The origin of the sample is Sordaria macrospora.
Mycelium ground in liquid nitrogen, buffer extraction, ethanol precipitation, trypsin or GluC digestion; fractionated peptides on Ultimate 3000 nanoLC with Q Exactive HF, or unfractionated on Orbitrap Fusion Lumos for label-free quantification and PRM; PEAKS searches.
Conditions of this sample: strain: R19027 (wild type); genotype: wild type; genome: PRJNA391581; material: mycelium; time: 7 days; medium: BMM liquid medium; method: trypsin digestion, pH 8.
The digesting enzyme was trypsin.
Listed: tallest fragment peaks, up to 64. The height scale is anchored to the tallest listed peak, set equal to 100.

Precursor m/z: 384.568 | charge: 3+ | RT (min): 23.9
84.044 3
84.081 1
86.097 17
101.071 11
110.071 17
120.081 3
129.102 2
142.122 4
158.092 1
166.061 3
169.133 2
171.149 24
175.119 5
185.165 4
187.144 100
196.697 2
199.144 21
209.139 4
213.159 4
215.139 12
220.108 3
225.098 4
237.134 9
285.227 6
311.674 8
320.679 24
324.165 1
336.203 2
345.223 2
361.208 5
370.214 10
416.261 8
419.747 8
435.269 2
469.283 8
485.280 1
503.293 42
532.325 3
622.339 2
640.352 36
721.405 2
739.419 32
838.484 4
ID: TIVVVHSAGIR 0.99
PTMs: none
Matched intensity: 91%
Bond coverage: 8 of 10
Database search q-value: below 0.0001
Protein match: beta-glucosidase (SMACR_03290, A0A8S9A298)
Protein positions: 578-588
Taxon: Sordaria macrospora
Precursor neutral mass: 1150.682 Da
Order not shown by the fragments: T1-I2, G9-I10
Identified fragments: 187.144 a2+ | 503.293 y5+ | 640.352 y6+ | 739.419 y7+ | 171.149 internal VV-CO | 320.679 y6++ | 199.144 internal VV | 86.097 immonium L/I | 110.071 immonium H | 215.139 b2+ | 370.214 y7++ | 237.134 internal VH | 469.283 y9++ | 311.674 y6-H2O++ | 419.747 y8++ | 416.261 y4+ | 175.119 y1+ | 361.208 y7-H2O++ | 185.165 internal IV-CO | 209.139 internal VH-CO | 838.484 y8+ | 213.159 internal IV | 225.098 internal HS | 345.223 y3+ | 622.339 y6-H2O+ | 435.269 internal VVVH | 721.405 y7-H2O+ | 336.203 internal VVH | 158.092 y1-NH3+ | 324.165 internal VHS | 485.280 y5-H2O+